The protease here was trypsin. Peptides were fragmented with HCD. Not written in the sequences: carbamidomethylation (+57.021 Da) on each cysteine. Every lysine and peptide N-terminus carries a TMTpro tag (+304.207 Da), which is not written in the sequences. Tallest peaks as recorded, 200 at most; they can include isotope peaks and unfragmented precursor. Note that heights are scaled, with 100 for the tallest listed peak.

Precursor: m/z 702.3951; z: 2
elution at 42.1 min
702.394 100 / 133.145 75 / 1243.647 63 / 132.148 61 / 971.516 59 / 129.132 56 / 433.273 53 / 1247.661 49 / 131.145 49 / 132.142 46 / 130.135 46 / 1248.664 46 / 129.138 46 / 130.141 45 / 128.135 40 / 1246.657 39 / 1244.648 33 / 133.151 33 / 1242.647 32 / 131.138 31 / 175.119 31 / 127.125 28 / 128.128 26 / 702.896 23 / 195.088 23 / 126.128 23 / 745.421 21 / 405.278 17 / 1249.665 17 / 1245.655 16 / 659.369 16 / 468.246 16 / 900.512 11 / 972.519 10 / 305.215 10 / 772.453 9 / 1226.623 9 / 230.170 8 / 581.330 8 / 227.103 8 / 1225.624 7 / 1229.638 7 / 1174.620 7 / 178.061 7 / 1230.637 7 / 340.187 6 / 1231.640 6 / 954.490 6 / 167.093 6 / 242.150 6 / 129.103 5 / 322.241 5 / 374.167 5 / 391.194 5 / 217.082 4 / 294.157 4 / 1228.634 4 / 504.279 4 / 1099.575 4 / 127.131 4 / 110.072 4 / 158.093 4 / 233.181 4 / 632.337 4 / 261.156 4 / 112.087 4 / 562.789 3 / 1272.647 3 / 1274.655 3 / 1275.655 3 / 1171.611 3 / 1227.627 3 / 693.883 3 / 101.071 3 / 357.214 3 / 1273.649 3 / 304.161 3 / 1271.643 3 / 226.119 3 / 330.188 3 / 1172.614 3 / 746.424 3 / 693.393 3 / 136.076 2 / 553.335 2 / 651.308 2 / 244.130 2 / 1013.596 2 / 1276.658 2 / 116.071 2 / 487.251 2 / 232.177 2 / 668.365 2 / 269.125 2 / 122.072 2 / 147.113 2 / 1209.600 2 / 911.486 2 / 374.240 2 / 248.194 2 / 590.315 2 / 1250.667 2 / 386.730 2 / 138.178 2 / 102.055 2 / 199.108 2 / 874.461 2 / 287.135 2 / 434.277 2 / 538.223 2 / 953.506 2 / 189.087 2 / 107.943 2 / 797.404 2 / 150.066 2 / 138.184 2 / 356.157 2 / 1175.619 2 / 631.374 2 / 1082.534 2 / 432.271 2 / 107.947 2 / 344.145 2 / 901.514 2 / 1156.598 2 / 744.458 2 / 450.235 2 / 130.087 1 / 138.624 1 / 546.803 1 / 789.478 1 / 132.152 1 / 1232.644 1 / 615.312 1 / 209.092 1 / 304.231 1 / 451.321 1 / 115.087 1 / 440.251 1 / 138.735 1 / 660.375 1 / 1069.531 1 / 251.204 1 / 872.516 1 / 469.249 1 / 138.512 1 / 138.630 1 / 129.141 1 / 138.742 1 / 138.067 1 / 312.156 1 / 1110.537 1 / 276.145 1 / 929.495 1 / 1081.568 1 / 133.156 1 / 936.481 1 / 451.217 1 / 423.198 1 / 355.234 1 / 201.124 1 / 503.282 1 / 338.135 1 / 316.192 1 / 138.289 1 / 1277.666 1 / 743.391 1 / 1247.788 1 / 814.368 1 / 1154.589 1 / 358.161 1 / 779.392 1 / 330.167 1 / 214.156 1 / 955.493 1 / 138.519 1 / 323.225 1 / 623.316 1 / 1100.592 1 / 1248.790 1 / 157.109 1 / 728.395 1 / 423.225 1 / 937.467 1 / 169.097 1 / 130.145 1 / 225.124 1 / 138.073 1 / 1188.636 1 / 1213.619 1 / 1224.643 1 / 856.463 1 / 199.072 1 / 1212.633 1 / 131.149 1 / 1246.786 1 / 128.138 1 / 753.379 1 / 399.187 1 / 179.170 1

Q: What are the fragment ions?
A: {"101.07": "immonium Q", "102.06": "immonium E", "112.09": "immonium R-17", "126.13": "reporter", "127.13": "reporter", "127.13": "reporter", "128.13": "reporter", "128.14": "reporter", "128.14": "reporter", "129.13": "reporter", "129.14": "reporter", "129.14": "reporter", "130.14": "reporter", "130.14": "reporter", "130.15": "reporter", "131.14": "reporter", "131.15": "reporter", "131.15": "reporter", "132.14": "reporter", "132.15": "reporter", "132.15": "reporter", "133.15": "reporter", "133.15": "reporter", "133.16": "reporter", "157.11": "y1-18", "158.09": "y1-17", "175.12": "y1", "244.13": "y4-17^2", "287.14": "y2-17", "304.16": "y2", "305.22": "tag ion", "312.16": "int. ISE-18", "330.17": "int. ISE", "340.19": "int. PEL", "355.23": "int. LQI", "374.17": "y3-17", "391.19": "y3", "405.28": "a1", "433.27": "b1", "434.28": "b1 13C", "468.25": "int. PELQ", "469.25": "int. PELQ 13C", "487.25": "y4-17", "504.28": "y4", "581.33": "int. PELQI", "615.31": "y5-17", "631.37": "a3", "632.34": "y5", "659.37": "b3", "660.38": "b3 13C", "668.37": "int. PELQIS", "693.39": "precursor-18^2", "693.88": "precursor-17^2", "702.39": "precursor^2", "702.90": "precursor^2 13C", "728.40": "y6-17", "744.46": "a4", "745.42": "y6", "746.42": "y6 13C", "772.45": "b4", "872.52": "a5", "874.46": "y7", "900.51": "b5", "901.51": "b5 13C", "953.51": "y8-18", "954.49": "y8-17", "955.49": "y8-17 13C", "971.52": "y8", "972.52": "y8 13C", "1013.60": "b6"}

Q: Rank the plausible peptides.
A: QPELQISER
Est. probability: 99%

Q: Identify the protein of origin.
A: Deoxynucleoside triphosphate triphosphohydrolase SAMHD1 (SAMHD1, Q9Y3Z3, Homo sapiens), residues 186 to 194.

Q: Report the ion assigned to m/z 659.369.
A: The ion b3 gives the peak at m/z 659.369; it corresponds to the first 3 residues (QPE), charge 1+.

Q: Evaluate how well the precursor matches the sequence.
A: Since the calculated m/z is 702.3943, the error works out to +1.1 ppm.

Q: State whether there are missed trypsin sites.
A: There are none.